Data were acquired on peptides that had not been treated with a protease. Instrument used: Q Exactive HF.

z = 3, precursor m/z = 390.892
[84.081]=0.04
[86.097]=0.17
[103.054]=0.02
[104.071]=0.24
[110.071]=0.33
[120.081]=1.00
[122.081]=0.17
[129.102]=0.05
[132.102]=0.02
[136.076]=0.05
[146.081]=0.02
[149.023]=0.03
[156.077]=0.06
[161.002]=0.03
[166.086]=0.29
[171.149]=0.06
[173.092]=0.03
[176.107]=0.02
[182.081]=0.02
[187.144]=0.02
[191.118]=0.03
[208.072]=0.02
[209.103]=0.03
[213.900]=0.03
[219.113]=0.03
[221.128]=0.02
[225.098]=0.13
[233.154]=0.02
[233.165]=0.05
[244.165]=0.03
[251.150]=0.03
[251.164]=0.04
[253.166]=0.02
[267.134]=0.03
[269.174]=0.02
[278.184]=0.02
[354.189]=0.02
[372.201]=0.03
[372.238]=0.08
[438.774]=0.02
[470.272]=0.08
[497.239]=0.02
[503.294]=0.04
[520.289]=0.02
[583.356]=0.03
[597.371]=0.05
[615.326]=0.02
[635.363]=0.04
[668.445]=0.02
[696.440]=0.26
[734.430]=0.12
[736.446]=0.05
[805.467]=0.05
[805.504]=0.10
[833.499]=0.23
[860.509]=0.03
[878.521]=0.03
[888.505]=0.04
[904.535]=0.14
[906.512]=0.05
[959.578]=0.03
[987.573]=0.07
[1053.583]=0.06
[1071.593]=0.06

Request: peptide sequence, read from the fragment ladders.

Precursor (3+) at m/z 390.892: neutral mass 1169.654 Da.

Start at 19.018 (water plus a proton) and follow the y series from the C-terminus:
y1 166.086: +147.068 = F
y2 267.134: +101.048 = T
y? 1071.593: +804.459 = residues not identified by this step
Step from the final y ion to the whole peptide (MH+): 99.07 = V

Series: b; read from: N-terminus; start: a proton (1.007):
b? 470.272: +469.265 = residues not identified by this step
b? 583.356: +113.084 = L/I
b? 696.440: +113.084 = L/I
b? 833.499: +137.059 = H
b? 904.535: +71.036 = A
From the last b ion to the whole peptide (MH+ - H2O): 248.12 = possibly F + T (order not shown)

Given the precursor mass, the b ion at 470.272 and the y ion at 1071.593 break bonds that are 370.20 apart: residues not identified by this step

Together the steps give V[370.20 Da]LLHATF, with each open stretch written as its mass. Each L may be isoleucine.

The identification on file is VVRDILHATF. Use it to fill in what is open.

VRD accounts for the 370.20 gap (calc. 370.196).
The peptide's calculated mass is 1169.656 Da.

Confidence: almost certain, 99%
Assigned peaks: [(166.09, "y1"), (267.13, "y2"), (1071.59, "y9"), (470.27, "b4"), (583.36, "b5"), (696.44, "b6"), (833.50, "b7"), (904.54, "b8"), (503.29, "b9(2+)"), (1053.58, "y9-H2O"), (987.57, "b9-H2O"), (171.15, "a2"), (668.45, "a6"), (805.50, "a7"), (173.09, "internal AT"), (209.10, "internal HA"), (251.15, "internal LH"), (86.10, "immonium L/I"), (110.07, "immonium H"), (120.08, "immonium F")]